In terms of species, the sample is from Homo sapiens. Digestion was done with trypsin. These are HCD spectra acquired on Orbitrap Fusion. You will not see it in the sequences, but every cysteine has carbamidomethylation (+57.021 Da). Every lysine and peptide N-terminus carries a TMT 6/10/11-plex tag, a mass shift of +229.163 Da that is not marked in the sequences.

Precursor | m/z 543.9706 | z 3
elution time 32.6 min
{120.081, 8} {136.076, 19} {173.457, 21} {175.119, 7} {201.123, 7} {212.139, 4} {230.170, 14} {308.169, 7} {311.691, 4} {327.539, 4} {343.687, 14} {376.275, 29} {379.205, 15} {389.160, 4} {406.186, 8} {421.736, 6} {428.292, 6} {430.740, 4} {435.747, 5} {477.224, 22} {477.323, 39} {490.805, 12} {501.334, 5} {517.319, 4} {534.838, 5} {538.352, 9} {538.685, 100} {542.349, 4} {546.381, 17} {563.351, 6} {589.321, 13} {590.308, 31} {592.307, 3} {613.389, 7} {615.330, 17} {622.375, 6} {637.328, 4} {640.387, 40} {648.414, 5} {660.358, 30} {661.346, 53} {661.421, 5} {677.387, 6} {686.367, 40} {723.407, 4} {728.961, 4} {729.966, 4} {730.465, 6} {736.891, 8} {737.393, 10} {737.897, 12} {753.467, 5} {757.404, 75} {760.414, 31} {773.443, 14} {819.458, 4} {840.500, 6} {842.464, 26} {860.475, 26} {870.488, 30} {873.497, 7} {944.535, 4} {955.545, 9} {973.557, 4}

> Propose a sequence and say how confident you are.
ENAAAALVALACAR [almost certain]

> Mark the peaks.
175.12 -> y_1, 230.17 -> cleaved tag, 389.16 -> y_3-NH3, 406.19 -> y_3, 477.22 -> y_4, 590.31 -> y_5, 615.33 -> b_4, 661.35 -> y_6, 686.37 -> b_5, 757.40 -> b_6, 760.41 -> y_7, 870.49 -> b_7, 873.50 -> y_8, 944.54 -> y_9

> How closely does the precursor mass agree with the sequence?
Compared with the calculated m/z (543.9696), the error amounts to +1.7 ppm.

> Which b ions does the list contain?
b4, b5, b6 and b7.

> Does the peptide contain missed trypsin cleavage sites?
Zero missed sites.